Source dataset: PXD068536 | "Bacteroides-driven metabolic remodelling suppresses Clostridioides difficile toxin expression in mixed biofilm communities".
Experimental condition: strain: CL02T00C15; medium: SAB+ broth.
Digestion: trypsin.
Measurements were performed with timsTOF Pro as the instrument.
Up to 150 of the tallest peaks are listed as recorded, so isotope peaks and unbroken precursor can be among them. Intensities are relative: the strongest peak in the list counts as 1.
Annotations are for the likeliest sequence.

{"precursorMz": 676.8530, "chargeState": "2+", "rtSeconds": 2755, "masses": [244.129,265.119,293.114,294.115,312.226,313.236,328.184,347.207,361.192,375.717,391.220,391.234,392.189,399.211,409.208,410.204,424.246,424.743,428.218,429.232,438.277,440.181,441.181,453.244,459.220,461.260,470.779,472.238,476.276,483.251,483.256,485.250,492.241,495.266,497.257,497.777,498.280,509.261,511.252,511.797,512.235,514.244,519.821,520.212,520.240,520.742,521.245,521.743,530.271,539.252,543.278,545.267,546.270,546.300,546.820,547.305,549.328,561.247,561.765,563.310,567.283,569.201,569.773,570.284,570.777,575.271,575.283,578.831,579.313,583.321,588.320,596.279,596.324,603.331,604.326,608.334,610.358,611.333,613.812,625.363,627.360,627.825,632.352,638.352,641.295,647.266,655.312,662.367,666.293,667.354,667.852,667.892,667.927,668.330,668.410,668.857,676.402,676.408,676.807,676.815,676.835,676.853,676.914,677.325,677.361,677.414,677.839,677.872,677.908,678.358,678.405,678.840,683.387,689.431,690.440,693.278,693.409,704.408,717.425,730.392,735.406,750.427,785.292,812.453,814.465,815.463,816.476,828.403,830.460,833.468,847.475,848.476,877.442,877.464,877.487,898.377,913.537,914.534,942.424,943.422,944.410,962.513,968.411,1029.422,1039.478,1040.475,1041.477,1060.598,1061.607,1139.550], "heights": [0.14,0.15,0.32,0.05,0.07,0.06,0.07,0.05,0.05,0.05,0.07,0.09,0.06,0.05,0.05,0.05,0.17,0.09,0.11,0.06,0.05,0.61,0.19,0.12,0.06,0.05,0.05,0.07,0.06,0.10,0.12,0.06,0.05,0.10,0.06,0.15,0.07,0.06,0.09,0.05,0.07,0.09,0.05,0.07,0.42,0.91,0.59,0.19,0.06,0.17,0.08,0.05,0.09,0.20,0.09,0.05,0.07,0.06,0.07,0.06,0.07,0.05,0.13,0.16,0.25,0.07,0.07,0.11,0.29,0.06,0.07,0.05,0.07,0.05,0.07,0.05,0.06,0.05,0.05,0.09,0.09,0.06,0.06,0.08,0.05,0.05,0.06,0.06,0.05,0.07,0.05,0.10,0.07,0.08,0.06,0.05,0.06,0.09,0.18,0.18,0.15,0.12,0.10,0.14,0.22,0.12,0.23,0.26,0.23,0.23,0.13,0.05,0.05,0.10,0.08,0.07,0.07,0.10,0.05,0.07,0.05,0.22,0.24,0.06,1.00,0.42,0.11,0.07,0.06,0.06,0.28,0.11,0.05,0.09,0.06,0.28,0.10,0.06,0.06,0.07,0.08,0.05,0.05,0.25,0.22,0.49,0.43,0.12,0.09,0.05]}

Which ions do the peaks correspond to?
476.276 y4
604.326 y5 +Q
717.425 y6 +I
814.465 y7 +P
913.537 y8 +V
1060.598 y9 +F
293.114 b2 +YE
440.181 b3 +F
539.252 b4 +V
877.442 b7 +PIQ
265.119 a2
511.252 a4
294.115 b2 13C
441.181 b3 13C
815.463 y7 13C
914.534 y8 13C
1061.607 y9 13C

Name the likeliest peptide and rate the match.
YEFVPIQSIEK
Conf.: 90%

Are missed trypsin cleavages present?
No, none.

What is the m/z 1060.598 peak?
For m/z 1060.598, the assignment is y9: the last 9 residues (FVPIQSIEK), charge 1+.

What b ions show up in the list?
b2, b3, b4 and b7.